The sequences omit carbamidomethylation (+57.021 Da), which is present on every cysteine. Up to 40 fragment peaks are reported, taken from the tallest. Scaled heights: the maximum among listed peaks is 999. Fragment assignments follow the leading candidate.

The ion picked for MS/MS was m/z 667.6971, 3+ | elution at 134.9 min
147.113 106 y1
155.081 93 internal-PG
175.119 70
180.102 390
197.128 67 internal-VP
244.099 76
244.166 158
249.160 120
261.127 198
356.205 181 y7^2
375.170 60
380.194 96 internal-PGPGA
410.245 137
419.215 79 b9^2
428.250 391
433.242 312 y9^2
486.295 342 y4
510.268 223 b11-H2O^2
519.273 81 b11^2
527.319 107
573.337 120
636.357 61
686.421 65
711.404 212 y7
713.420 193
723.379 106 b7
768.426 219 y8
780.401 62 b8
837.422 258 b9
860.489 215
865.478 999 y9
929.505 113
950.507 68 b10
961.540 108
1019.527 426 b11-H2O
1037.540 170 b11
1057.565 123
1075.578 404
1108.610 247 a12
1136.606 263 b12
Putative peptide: RPGVSPEGGLSVPGPGAPLEK
Match probability: 99%
Elemental formula: C88H145N25O28
Precursor error: +0.2 ppm
Explained intensity: 60%
Protein's organism: Homo sapiens
Precursor neutral mass: 2000.069 Da
Residues whose order the peaks leave open: R1-E7, P15-A17, P18-E20

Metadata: The material is from Homo sapiens. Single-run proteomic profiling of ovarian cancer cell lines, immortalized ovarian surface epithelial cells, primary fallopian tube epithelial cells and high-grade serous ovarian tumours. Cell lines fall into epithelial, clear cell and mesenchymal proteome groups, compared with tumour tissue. Cleavage enzyme: trypsin. The fragments were produced by HCD.